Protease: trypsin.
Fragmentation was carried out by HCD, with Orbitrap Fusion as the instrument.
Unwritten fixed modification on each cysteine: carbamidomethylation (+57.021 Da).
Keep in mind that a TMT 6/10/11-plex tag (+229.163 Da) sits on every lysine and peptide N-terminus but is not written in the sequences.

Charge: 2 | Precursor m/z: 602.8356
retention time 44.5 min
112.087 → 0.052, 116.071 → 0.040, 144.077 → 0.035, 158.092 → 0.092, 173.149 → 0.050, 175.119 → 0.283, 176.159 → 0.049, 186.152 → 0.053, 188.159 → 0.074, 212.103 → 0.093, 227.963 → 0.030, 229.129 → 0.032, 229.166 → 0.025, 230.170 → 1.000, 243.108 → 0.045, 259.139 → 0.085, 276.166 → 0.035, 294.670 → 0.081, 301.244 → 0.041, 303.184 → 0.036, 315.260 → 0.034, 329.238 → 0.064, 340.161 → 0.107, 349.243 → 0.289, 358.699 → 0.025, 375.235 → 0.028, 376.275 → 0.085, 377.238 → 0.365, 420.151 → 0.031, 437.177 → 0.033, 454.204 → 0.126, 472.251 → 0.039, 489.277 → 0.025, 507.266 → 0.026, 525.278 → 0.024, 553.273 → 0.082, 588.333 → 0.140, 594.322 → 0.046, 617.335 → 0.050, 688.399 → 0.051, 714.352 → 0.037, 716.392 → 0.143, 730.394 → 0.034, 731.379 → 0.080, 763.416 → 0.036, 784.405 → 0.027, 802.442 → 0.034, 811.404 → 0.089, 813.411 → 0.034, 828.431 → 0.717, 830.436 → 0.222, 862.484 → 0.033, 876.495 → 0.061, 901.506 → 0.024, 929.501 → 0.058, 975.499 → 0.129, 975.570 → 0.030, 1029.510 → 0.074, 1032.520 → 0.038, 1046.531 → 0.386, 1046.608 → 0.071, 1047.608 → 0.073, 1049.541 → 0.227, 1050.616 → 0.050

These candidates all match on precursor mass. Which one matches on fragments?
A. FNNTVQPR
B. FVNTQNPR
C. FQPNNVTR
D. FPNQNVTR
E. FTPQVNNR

D, namely FPNQNVTR.

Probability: 99%
Peak annotations: 175.12 = y1 | 276.17 = y2 | 375.24 = y3 | 489.28 = y4 | 617.34 = y5 | 731.38 = y6 | 828.43 = y7 | 377.24 = b1 | 588.33 = b3 | 716.39 = b4 | 830.44 = b5 | 929.50 = b6 | 158.09 = y1-NH3 | 259.14 = y2-NH3 | 472.25 = y4-NH3 | 714.35 = y6-NH3 | 811.40 = y7-NH3 | 813.41 = b5-NH3 | 349.24 = a1 | 688.40 = a4 | 802.44 = a5 | 901.51 = a6 | 594.32 = p-NH3²⁺ | 212.10 = int. PN | 243.11 = int. NQ | 340.16 = int. PNQ | 454.20 = int. PNQN | 553.27 = int. PNQNV | 112.09 = imm(R-NH3) | 230.17 = intact tag